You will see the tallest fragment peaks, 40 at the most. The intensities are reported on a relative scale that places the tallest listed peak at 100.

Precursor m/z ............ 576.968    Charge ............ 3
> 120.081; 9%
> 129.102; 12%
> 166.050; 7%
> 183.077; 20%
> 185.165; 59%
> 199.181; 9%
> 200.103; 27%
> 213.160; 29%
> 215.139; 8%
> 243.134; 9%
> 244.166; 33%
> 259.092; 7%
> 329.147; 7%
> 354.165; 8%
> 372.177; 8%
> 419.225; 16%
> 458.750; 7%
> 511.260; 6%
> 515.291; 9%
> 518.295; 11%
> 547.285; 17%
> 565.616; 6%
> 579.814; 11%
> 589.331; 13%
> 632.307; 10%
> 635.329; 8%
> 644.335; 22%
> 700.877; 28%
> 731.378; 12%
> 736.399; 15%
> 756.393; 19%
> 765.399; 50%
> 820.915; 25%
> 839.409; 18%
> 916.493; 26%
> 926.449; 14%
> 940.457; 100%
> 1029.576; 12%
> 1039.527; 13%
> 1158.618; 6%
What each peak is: y2 +PK (244.166); y5 +EQM (632.307); y6 +V (731.378); y8 +GK (916.493); y8²⁺ (458.750); y9 +L (1029.576); y9²⁺ (515.291); y10 +E (1158.618); y10²⁺ (579.814); y11²⁺ +E (644.335); y12²⁺ +L (700.877); y13²⁺ +E (765.399); b2 +AQ (200.103); b3 +E (329.147); y1-H2O (129.102); y11-H2O²⁺ (635.329); y13-H2O²⁺ (756.393); y14-NH3²⁺ (820.915); b2-NH3 (183.077); EL-CO internal (215.139); EL internal (243.134); EE internal (259.092); ELE-H2O internal (354.165); ELE internal (372.177)
Possible identities:
- AQELEELGKVEQMPK: high, 99%
Chemical formula: C74H125N19O26S
Theoretical neutral mass: 1727.8764 Da
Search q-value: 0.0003
Protein: Translation initiation factor IF-3 (Celly_2406, F0RHF7)
Taxon: Cellulophaga lytica
Observed mass: 1727.882 Da
Cleavage: one end was not made by the enzyme

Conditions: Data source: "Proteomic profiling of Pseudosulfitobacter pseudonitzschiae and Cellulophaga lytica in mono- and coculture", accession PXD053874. Organisms in this study: Cellulophaga lytica and Pseudosulfitobacter pseudonitzschiae. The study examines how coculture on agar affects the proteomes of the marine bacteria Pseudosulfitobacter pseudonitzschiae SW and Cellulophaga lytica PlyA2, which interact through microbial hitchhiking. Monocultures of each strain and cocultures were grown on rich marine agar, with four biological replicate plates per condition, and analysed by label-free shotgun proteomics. Recorded for this sample: material: cells from agar colonies; medium: RMAR agar (1.2% agar). The protease here was trypsin. Spectra were recorded on Orbitrap Exploris 480 using HCD fragmentation.